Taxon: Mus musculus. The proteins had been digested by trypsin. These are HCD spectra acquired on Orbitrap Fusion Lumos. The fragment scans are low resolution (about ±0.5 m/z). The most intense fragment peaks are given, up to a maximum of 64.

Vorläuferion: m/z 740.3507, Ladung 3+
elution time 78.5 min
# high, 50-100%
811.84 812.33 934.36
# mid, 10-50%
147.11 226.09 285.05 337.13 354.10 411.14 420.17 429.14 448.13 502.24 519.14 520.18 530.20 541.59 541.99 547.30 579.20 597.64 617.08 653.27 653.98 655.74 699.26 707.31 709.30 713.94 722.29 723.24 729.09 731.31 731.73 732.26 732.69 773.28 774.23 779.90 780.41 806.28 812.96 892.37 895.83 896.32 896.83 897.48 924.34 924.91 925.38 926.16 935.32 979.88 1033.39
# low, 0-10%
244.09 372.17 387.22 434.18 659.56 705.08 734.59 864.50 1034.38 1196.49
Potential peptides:
1. ENQGPAPQGLM[Oxidation]IGHPPQEM[Oxidation]R: 90%
Chemical formula: C92H147N29O31S2; Explained intensity: 31%; From protein: pre-mRNA 3' end processing protein WDR33 (Wdr33, Q8K4P0); Location: 786-805; Species: Mus musculus; Neutral mass: 2218.030 Da; Order taken from the database: E1-N2, P5-A6, P7-Q8, G9-H14, Q17-R20
Assigned peaks: 811.84 [y14++], 924.91 [y17++], 541.59 [y14+++], 895.83 [y16++], 773.28 [y6+], 411.14 [b4-H2O+], 226.09 [b2-H2O+ or y3++], 354.10 [b3-H2O+], 579.20 [y4+], 774.23 [y6+ M+1], 429.14 [b4+], 892.37 [y7-H2O+], 699.26 [y12++], 244.09 [b2+], 734.59 [parent-H2O+++], 387.22 [y6++], 434.18 [y3-NH3+], 659.56 [y18+++], 372.17 [b3+]